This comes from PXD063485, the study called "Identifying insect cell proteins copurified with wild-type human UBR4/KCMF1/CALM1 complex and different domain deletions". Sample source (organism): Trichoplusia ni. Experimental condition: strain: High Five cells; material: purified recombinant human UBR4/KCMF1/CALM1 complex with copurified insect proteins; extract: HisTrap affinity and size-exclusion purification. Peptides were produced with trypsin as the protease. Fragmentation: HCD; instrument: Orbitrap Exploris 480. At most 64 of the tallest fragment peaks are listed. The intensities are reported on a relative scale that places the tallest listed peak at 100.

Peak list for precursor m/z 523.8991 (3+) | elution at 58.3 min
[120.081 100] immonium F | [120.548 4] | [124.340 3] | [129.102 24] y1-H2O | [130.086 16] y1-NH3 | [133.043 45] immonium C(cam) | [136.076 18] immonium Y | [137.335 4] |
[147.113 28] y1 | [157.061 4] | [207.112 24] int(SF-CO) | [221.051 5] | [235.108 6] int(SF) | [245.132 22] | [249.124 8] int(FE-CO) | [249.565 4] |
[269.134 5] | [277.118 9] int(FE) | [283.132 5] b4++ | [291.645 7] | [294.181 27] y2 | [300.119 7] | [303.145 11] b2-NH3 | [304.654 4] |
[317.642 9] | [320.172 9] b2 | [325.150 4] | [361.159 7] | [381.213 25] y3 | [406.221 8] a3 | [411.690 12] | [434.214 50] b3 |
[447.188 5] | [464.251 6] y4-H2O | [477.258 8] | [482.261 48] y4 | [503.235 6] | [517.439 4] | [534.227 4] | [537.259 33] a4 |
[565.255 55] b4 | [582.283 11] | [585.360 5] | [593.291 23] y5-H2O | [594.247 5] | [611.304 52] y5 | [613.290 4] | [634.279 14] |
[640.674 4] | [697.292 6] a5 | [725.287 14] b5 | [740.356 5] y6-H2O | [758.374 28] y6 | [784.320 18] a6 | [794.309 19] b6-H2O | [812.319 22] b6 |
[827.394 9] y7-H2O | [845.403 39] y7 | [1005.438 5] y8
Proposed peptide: YRNMC[Carbamidomethyl]SFETSFK
P(correct): 99%
Modified residues: carbamidomethylation on C5
Chemical formula: C68H100N18O21S2
Theoretical neutral mass: 1568.6752 Da
Mass error: +0.2 ppm
Bond coverage: 10 of 11
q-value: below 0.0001
Protein match: Mediator of RNA polymerase II transcription subunit 9 (LOC113504529, A0A7E5WPH9)
Protein's organism: Trichoplusia ni
Order taken from the database: Y1-R2